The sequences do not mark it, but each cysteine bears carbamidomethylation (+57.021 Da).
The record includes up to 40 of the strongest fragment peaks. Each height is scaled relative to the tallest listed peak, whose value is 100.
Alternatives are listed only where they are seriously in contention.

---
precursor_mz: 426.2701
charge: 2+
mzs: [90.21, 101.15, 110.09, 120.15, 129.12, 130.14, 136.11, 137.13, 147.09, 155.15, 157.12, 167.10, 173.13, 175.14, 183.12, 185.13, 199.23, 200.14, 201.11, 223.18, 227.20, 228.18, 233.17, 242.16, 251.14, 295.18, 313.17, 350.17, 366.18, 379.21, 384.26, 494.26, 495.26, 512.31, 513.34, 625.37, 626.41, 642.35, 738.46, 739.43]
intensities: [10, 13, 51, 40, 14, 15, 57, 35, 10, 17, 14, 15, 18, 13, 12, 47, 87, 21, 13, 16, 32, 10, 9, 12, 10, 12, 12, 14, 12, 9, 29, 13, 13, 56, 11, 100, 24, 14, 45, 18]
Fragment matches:
mz,ion
167.10,y(1)-H2O
185.13,y(1)
199.23,a(2)
227.20,b(2)
295.18,y(2)-H2O
313.17,y(2)
366.18,y(3)-H2O
384.26,y(3)
495.26,y(4)-NH3
512.31,y(4)
513.34,y(4) iso1
625.37,y(5)
626.41,y(5) iso1
738.46,y(6)
739.43,y(6) iso1
Candidates, best first: {"ILIQAQR(+10.01)": "very strong, 99%"}
Calculated monoisotopic mass: 850.5264 Da; Error: -0.9 ppm; Matched intensity: 53%; Cleavages seen: 6 of 6; Precursor neutral mass: 850.526 Da; Order not fixed by the main ion series: none

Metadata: Origin (species): Homo sapiens. The spectra were recorded on Orbitrap Fusion. Fragment tolerance: 0.5 m/z.